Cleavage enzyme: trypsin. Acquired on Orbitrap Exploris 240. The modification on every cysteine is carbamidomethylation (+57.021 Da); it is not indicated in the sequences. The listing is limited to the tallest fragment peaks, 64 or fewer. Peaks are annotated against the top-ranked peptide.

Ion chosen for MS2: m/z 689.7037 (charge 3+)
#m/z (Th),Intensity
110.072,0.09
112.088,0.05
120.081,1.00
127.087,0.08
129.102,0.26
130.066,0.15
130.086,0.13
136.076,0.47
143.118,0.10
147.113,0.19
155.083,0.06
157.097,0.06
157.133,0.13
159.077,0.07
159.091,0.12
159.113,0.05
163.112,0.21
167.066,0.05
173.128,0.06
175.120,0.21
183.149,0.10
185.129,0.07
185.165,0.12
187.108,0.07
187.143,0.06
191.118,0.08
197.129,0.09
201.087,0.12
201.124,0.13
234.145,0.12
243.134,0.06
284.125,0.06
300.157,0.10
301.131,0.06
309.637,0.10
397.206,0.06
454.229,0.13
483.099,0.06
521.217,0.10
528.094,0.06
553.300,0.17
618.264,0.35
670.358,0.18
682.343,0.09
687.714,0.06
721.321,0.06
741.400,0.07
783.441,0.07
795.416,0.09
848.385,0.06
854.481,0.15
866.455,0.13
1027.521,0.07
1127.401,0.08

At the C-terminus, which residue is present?
K, that is, lysine.

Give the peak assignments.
[(120.081, "immonium F"), (129.102, "y1-H2O"), (130.086, "y1-NH3"), (136.076, "immonium Y"), (147.113, "y1"), (157.097, "int. VG"), (157.133, "int. IA-CO"), (159.113, "int. VS-CO"), (183.149, "a2"), (185.129, "int. IA"), (187.108, "int. VS"), (197.129, "int. PV"), (201.087, "int. AE"), (234.145, "y2"), (243.134, "int. LE"), (397.206, "y3"), (454.229, "y4"), (553.300, "y5"), (670.358, "b6"), (682.343, "y6"), (783.441, "b7"), (795.416, "y7"), (854.481, "b8"), (866.455, "y8")]

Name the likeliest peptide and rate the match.
IPVSCLIAFAEALEVGYSK, 90%

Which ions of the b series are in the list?
b6, b7 and b8.